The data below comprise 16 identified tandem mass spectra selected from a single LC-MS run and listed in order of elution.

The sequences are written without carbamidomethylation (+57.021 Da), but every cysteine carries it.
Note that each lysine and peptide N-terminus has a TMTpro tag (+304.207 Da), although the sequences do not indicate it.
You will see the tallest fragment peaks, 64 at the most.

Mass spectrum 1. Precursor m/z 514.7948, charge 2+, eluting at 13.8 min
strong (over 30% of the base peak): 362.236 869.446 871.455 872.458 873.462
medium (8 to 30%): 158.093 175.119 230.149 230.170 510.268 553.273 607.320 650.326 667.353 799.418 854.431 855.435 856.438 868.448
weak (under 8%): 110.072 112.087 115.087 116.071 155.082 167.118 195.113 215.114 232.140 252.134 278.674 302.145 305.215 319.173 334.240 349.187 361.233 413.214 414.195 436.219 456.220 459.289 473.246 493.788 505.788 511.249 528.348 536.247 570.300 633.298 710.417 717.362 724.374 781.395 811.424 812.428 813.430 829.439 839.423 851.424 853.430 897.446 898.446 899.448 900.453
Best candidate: GPPPGSGR - 0.99
Assignments: immonium R-17 at 112.087, y1-17 at 158.093, y1 at 175.119, y2-17 at 215.114, y2 at 232.140, int PPG at 252.134, y3-17 at 302.145, cleaved tag at 305.215, y3 at 319.173, a1 at 334.240, int PPPG at 349.187, b1 at 362.236, int PPPGS at 436.219, y5-17 at 456.220, b2 at 459.289, y5 at 473.246, precursor-18^2 at 505.788, a3 at 528.348, y6-17 at 553.273, y6 at 570.300, y7-17 at 650.326, y7 at 667.353, b5 at 710.417

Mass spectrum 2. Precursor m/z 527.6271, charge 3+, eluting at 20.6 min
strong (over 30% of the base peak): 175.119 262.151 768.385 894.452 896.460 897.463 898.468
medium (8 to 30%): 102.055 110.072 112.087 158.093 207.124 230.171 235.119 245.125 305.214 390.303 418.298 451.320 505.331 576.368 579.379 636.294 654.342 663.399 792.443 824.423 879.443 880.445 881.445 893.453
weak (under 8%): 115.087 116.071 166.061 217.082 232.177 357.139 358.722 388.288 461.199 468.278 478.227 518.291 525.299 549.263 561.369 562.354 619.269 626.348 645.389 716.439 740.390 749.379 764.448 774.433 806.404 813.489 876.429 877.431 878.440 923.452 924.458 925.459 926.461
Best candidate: YGENPHQK - 0.99
Assignments: immonium E at 102.055, immonium H at 110.072, cleaved tag at 305.214, y3^2 at 358.722, y1 at 451.320, b1 at 468.278, b2 at 525.299, y2-18 at 561.369, y2-17 at 562.354, y2 at 579.379, a3 at 626.348, b3 at 654.342, y3 at 716.439, a4 at 740.390, b4 at 768.385, y4 at 813.489

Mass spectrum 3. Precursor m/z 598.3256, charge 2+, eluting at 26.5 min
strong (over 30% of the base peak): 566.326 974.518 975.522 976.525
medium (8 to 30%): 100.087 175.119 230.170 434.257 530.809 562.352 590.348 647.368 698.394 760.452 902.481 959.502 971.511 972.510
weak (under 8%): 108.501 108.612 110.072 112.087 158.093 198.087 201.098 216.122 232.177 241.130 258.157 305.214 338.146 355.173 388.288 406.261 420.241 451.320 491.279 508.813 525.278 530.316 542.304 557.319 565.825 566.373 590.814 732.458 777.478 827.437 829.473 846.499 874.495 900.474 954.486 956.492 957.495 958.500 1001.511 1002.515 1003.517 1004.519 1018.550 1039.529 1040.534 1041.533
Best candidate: EGVGLNM[+15.9949]R - 0.99
Assignments: immonium R-17 at 112.087, y1-17 at 158.093, y1 at 175.119, y2-64 at 258.157, cleaved tag at 305.214, a1 at 406.261, b1 at 434.257, b2 at 491.279, y5-64 at 542.304, a3 at 562.352, precursor-64^2 at 566.326, b3 at 590.348, b4 at 647.368, y7-64 at 698.394, a5 at 732.458, b5 at 760.452, a6 at 846.499, b6 at 874.495, b7-18 at 1003.517

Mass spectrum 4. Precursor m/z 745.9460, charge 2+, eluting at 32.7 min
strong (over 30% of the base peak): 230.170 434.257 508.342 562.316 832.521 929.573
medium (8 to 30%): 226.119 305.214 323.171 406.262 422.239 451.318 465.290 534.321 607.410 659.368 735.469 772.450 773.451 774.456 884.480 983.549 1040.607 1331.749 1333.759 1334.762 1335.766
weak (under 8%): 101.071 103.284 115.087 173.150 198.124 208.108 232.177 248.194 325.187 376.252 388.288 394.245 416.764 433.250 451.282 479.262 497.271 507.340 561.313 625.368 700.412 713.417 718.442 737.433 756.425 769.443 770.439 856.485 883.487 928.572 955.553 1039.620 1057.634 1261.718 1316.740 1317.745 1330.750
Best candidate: EQPPQVGK - 0.99
Assignments: immonium Q at 101.071, int QP-28 at 198.124, int QP at 226.119, cleaved tag at 305.214, int QPP at 323.171, int PQV at 325.187, a1 at 406.262, y5^2 at 416.764, int PPQV at 422.239, b1 at 434.257, y1 at 451.318, y6^2 at 465.290, int PPQVG at 479.262, y2 at 508.342, a2 at 534.321, b2 at 562.316, y3 at 607.410, b3 at 659.368, y4-17 at 718.442, y4 at 735.469, precursor-17^2 at 737.433, b4 at 756.425, y5 at 832.521, a5 at 856.485, b5 at 884.480, y6 at 929.573, a6 at 955.553, b6 at 983.549, y7-17 at 1040.607, y7 at 1057.634

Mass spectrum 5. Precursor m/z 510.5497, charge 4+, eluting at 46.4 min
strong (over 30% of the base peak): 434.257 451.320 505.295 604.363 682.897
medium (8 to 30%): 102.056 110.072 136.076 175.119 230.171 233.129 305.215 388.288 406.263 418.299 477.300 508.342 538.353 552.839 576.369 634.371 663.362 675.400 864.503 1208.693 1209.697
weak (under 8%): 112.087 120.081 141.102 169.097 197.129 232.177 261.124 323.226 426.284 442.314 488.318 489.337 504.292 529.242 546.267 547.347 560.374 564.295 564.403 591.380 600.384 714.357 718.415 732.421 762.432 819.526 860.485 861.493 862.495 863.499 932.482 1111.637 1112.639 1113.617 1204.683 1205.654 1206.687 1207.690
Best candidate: EAVAPYERPALSK - 0.99
Assignments: immonium E at 102.056, immonium R-17 at 112.087, immonium Y at 136.076, int AP-28 at 141.102, int AP at 169.097, int PY-28 at 233.129, int PY at 261.124, cleaved tag at 305.215, a1 at 406.263, b1 at 434.257, y1 at 451.320, a2 at 477.300, y6^2 at 488.318, b2 at 505.295, y2 at 538.353, int PYER at 546.267, y7^2 at 552.839, a3 at 576.369, b3 at 604.363, y8^2 at 634.371, b4 at 675.400, y9^2 at 682.897, int PYERPA at 714.357, y10^2 at 718.415, y5 at 819.526

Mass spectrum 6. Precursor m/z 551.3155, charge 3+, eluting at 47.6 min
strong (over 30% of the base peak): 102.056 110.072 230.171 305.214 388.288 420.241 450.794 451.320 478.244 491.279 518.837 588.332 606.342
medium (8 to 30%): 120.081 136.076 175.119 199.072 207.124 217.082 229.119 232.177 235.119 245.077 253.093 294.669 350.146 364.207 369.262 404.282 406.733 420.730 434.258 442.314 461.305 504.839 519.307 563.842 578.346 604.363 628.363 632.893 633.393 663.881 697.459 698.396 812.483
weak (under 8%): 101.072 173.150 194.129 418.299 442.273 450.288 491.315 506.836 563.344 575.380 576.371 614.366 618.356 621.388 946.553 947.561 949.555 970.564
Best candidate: DVSPHDFVK - 0.99
Assignments: immonium H at 110.072, immonium F at 120.081, cleaved tag at 305.214, int PHD at 350.146, b1 at 420.241, b5^2 at 420.730, y1 at 451.320, b6^2 at 478.244, a2 at 491.315, b2 at 519.307, a3 at 578.346, b3-18 at 588.332, b3 at 606.342, y3 at 697.459, y4 at 812.483

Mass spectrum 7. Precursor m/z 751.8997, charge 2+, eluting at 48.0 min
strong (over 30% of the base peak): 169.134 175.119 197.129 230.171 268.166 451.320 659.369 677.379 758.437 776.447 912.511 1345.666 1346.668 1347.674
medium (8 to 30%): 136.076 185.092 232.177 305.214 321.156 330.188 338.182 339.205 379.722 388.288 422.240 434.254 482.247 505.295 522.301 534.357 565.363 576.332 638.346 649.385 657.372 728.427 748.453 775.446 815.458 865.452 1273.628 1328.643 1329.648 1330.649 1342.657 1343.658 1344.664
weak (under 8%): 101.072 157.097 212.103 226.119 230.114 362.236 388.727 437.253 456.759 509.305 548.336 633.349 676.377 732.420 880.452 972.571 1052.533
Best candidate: GFEGGQTALYR - 0.90
Assignments: immonium Q at 101.072, immonium Y at 136.076, y1 at 175.119, cleaved tag at 305.214, y2-17 at 321.156, y2 at 338.182, b1 at 362.236, b2 at 509.305, y4 at 522.301, b3 at 638.346, y8 at 865.452, b6 at 880.452, b8 at 1052.533

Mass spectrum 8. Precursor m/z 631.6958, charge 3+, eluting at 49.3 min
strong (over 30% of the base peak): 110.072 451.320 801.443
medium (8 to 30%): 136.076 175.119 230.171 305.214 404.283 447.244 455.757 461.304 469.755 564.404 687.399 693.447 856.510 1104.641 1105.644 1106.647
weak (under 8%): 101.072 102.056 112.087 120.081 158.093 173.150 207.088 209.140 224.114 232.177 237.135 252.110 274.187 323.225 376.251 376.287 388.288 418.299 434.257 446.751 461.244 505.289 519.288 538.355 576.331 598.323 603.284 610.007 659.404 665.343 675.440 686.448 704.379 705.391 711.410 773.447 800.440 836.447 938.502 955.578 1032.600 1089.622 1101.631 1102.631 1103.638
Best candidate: VGPENHVYELK - 0.99
Assignments: immonium E at 102.056, immonium H at 110.072, immonium Y at 136.076, int HV-28 at 209.140, int NH-28 at 224.114, int HV at 237.135, int NH at 252.110, cleaved tag at 305.214, a1 at 376.287, b1 at 404.283, y1 at 451.320, b6-17^2 at 461.244, b2 at 461.304, b6^2 at 469.755, b7^2 at 519.288, y2 at 564.404, a4 at 659.404, b9^2 at 665.343, y3-18 at 675.440, b4 at 687.399, y3 at 693.447, a5 at 773.447, b5 at 801.443, y4 at 856.510, b6 at 938.502, y5 at 955.578

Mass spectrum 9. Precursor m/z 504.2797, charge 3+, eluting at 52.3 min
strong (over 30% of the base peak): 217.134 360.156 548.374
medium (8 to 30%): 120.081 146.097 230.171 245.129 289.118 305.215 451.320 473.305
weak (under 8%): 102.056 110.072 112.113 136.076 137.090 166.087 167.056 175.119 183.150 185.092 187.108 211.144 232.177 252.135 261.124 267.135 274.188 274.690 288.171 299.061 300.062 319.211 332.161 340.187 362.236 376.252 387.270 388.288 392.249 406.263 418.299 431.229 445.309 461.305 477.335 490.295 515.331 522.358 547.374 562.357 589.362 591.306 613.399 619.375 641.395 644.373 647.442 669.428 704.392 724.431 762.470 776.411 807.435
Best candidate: ANVDYEQIVR - 0.90
Assignments: immonium E at 102.056, immonium Y at 136.076, y1 at 175.119, y2 at 274.188, cleaved tag at 305.215, b1 at 376.252, y3 at 387.270, b2 at 490.295, y4 at 515.331, b3 at 589.362, y5 at 644.373, b4 at 704.392, y6 at 807.435

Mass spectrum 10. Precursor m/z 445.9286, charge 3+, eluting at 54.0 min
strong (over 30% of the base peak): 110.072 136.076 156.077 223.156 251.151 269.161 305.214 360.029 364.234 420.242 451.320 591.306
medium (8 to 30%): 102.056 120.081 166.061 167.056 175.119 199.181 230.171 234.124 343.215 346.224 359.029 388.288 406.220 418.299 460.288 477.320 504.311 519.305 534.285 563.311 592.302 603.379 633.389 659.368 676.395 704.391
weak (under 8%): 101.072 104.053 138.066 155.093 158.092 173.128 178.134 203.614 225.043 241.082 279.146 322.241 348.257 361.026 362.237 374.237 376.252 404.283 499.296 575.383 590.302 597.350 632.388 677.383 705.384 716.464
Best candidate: DVLMRIER - 0.85
Assignments: immonium E at 102.056, immonium M at 104.053, y1-17 at 158.092, y1 at 175.119, cleaved tag at 305.214, b1 at 420.242, b2 at 519.305, b3 at 632.388, y5 at 704.391

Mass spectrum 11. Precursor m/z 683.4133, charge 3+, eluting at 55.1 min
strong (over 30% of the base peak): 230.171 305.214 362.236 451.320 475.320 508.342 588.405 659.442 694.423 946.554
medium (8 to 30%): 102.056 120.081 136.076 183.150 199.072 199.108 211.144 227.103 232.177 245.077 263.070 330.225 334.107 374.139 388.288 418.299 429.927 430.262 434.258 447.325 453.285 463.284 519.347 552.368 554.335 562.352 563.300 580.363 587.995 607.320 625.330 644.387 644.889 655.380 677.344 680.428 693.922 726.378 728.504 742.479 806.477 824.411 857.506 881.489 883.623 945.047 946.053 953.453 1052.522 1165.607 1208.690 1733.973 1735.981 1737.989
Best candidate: EEGGFEVIKK - 0.90
Assignments: immonium E at 102.056, immonium F at 120.081, cleaved tag at 305.214, b1 at 434.258, y1 at 451.320, b2 at 563.300, b4 at 677.344, b5 at 824.411, y2 at 883.623, b6 at 953.453, b7 at 1052.522, b8 at 1165.607

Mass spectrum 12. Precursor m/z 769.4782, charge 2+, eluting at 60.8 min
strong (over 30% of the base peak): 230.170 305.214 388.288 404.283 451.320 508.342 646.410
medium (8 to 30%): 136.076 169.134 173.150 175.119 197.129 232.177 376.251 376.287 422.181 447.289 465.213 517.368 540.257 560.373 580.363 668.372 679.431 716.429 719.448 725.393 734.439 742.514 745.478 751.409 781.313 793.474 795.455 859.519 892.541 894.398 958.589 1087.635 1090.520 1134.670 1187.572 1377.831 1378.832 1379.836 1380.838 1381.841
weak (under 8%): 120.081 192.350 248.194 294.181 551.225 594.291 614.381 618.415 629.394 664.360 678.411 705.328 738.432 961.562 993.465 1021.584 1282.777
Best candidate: VLEVNVEK - 0.99
Assignments: cleaved tag at 305.214, a1 at 376.287, b1 at 404.283, y1 at 451.320, b2 at 517.368, y2 at 580.363, a3 at 618.415, b3 at 646.410, y3 at 679.431, b4 at 745.478, y4 at 793.474, b5 at 859.519, y5 at 892.541, b6 at 958.589, y6 at 1021.584, b7 at 1087.635, y7 at 1134.670

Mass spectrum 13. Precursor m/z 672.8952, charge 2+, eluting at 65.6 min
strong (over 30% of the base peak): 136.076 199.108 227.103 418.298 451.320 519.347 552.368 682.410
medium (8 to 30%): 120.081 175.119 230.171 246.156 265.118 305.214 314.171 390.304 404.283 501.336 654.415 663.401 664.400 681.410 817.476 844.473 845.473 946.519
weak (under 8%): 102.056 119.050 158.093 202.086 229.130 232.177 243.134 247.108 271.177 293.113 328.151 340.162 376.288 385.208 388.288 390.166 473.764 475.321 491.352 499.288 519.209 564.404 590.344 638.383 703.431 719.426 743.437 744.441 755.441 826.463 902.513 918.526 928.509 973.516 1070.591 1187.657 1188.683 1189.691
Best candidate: LGDIIPADAR - 0.90
Assignments: y1-17 at 158.093, y1 at 175.119, y2-17 at 229.130, y2 at 246.156, cleaved tag at 305.214, a1 at 390.304, b1 at 418.298, b2 at 475.321, b3 at 590.344, b4 at 703.431, y7 at 755.441
Looks chimeric with: LTYYTPEYETK (3+), giving y1 at 451.320, b2 at 519.347, y2 at 552.368, y3 at 681.410, b3 at 682.410, y4 at 844.473, b4 at 845.473, b5 at 946.519, y5 at 973.516

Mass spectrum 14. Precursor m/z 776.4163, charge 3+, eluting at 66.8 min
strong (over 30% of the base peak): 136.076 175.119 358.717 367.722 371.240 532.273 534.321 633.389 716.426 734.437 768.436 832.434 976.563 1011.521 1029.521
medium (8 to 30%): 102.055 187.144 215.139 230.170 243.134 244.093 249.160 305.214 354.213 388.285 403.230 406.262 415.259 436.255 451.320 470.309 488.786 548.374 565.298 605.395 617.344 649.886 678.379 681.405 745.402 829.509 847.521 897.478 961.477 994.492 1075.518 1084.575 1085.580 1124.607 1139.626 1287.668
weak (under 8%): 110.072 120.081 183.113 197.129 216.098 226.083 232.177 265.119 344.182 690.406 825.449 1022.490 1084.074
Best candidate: TQVTIEYINESGAM[+15.9949]VPVR - 0.99
Assignments: immonium E at 102.055, immonium Y at 136.076, y1 at 175.119, int TI-28 at 187.144, int VP at 197.129, int TI at 215.139, int SGA at 216.098, int NE-18 at 226.083, int IE at 243.134, int NE at 244.093, cleaved tag at 305.214, int TIE at 344.182, y3-17 at 354.213, y3 at 371.240, b1 at 406.262, y4 at 470.309, b2 at 534.321, a3 at 605.395, y5 at 617.344, b3 at 633.389, y7-64 at 681.405, b4-18 at 716.426, b4 at 734.437, y7 at 745.402, y8-64 at 768.436, b5-18 at 829.509, y8 at 832.434, b5 at 847.521, y9-64 at 897.478, y9 at 961.477, b6 at 976.563, y10-64 at 1011.521, y10 at 1075.518, y11-64 at 1124.607, b7 at 1139.626, y12-64 at 1287.668

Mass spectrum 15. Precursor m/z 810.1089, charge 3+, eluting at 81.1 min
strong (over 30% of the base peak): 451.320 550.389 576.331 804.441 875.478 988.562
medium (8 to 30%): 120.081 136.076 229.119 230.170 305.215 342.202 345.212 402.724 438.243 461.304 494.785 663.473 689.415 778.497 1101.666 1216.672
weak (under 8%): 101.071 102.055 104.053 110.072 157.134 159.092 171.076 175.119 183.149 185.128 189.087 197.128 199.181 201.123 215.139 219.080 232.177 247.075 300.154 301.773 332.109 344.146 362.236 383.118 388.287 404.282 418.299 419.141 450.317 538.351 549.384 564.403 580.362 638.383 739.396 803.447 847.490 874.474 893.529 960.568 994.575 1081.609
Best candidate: GVDLDALLDMSTDDLVK - 0.99
Assignments: immonium M at 104.053, int AL-28 at 157.134, int ST-18 at 171.076, int AL at 185.128, int ST at 189.087, int DL-28 at 201.123, int MS at 219.080, int DL at 229.119, int DM at 247.075, int LDA at 300.154, cleaved tag at 305.215, int TDD at 332.109, int LLD at 342.202, int DLD at 344.146, b1 at 362.236, int STDD at 419.141, y1 at 451.320, b2 at 461.304, y2 at 550.389, b3 at 576.331, y3 at 663.473, b4 at 689.415, y4 at 778.497, b5 at 804.441, b6 at 875.478, y5 at 893.529, a7 at 960.568, b7 at 988.562, y6 at 994.575, y7 at 1081.609, b9 at 1216.672

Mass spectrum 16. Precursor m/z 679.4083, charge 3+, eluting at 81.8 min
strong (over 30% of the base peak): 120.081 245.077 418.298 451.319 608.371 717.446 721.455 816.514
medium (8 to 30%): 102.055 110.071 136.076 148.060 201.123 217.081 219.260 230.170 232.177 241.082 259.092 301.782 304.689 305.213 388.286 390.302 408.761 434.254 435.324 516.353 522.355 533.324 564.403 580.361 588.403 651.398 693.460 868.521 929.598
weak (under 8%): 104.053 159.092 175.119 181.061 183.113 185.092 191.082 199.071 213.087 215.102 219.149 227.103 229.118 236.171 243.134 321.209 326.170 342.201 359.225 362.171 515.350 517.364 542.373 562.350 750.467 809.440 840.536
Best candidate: LVAEVLLDEVAEK - 0.99
Assignments: immonium E at 102.055, cleaved tag at 305.213, int EVL at 342.201, a1 at 390.302, b1 at 418.298, y1 at 451.319, b2 at 517.364, y2-18 at 562.350, y2 at 580.361, b3 at 588.403, y3 at 651.398, b4 at 717.446, y4 at 750.467, b5 at 816.514, b6 at 929.598

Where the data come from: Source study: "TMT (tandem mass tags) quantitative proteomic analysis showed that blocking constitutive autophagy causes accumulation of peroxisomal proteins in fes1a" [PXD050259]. The origin of the sample is Arabidopsis thaliana. Recorded for this sample: material: seedlings; medium: MS solid medium. The protease here was trypsin. Mass spectrometer: Q Exactive HF. Fragmentation method: HCD.